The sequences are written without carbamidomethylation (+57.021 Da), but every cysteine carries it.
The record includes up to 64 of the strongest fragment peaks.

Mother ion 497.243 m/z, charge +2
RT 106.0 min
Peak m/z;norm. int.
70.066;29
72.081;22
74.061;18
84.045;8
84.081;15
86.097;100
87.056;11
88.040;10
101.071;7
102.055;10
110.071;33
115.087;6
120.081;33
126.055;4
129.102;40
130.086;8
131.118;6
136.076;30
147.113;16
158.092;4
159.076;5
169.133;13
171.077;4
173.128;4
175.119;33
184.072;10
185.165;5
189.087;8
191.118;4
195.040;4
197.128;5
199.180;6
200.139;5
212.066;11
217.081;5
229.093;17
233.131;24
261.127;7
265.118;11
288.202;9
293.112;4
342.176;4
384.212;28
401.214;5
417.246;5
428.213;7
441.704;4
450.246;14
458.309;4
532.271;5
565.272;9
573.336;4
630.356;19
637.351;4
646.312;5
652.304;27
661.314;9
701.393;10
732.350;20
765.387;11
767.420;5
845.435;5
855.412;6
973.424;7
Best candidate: NNLSDFQR
Probability correct: 0.99
Competing matches: none close
Modified residues: none
Molecular formula: C41H64N14O15
Intensity explained: 36%
Backbone bonds with an ion: 5 of 7
Source protein: Uncharacterized protein (LOC141377595, A0AC58H8P6)
Protein positions: 5-12
Species: Danio rerio
Neutral mass: 992.471 Da
Peak labels: 175.119 is y1, 450.246 is y3, 565.272 is y4, 652.304 is y5, 765.387 is y6, 229.093 is b2, 342.176 is b3, 158.092 is y1-NH3, 212.066 is b2-NH3, 87.056 is a1, 84.045 is immonium Q-NH3, 86.097 is immonium L/I, 88.040 is immonium D, 101.071 is immonium Q, 120.081 is immonium F

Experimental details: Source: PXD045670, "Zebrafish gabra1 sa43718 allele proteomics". Origin (species): Danio rerio. Recorded for this sample: material: whole brain homogenate. Enzymatic digestion was performed using trypsin. Recorded on Q Exactive.